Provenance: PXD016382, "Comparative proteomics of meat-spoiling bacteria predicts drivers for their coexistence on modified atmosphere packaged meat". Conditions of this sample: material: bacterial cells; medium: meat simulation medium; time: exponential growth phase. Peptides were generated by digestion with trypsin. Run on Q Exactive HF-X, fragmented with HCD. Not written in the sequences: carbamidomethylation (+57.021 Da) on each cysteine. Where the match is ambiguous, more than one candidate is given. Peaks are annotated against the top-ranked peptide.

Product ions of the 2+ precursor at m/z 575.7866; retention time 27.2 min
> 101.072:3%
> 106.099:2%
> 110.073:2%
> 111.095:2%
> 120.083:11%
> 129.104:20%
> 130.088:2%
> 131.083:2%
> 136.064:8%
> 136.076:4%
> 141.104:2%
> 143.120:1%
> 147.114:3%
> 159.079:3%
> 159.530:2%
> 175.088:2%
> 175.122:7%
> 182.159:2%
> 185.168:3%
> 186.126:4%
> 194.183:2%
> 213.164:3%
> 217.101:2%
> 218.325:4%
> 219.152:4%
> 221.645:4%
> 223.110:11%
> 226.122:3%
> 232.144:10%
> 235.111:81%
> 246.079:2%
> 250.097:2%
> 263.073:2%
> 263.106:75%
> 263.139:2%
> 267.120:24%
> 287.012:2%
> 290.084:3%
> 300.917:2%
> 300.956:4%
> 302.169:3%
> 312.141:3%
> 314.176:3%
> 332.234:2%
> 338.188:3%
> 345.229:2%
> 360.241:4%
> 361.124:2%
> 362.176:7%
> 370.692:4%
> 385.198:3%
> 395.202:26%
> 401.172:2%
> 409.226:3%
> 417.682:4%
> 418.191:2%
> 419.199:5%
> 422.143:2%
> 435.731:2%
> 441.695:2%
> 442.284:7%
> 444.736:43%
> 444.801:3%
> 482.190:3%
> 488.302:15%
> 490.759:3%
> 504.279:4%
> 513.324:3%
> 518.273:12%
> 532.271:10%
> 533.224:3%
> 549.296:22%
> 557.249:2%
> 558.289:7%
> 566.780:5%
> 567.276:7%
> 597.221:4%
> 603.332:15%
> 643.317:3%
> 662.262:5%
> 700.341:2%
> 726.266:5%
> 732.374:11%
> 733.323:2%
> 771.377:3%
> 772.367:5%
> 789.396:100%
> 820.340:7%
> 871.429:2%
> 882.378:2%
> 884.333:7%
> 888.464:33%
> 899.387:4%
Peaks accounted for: 789.396 y7; 235.111 a2; 263.106 b2; 444.736 y8++; 888.464 y8; 395.202 y7++; 488.302 y4; 603.332 y5; 518.273 y9++; 732.374 y6; 120.083 Imm-F; 232.144 y2; 362.176 b3; 175.122 y1; 567.276 prec-NH3++; 566.780 prec-H2O++; 772.367 y7-NH3; 419.199 b4; 360.241 y3; 186.126 int KG; 101.072 Imm-Q; 302.169 y5++; 401.172 int VGED; 435.731 y8-H2O++
Hits: {"DFVGEDQKGR": "99%"}
Modifications: none | Precursor error: +14.9 ppm | Share of listed intensity explained: 63% | Bonds covered: 9 of 9 | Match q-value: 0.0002 | Order taken from the database: none